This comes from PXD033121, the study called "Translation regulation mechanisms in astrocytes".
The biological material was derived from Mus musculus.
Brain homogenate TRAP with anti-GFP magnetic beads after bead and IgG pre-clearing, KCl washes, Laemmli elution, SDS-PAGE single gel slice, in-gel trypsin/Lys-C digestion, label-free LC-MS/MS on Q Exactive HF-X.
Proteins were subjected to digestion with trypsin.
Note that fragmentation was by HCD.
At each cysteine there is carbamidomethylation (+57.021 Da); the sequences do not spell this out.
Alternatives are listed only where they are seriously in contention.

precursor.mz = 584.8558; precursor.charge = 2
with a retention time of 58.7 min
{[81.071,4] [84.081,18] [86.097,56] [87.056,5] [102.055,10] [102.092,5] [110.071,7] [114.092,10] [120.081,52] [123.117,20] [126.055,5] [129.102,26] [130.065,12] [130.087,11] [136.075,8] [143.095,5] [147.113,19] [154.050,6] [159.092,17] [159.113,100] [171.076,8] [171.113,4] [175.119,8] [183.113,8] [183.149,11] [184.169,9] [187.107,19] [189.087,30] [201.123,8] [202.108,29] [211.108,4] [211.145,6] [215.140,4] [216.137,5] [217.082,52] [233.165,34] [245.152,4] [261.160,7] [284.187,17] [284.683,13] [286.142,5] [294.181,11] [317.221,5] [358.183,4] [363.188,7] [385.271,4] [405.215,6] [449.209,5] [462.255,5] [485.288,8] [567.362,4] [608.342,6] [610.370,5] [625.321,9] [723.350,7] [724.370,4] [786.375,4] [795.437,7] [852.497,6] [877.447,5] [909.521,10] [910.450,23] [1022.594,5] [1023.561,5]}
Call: no confident match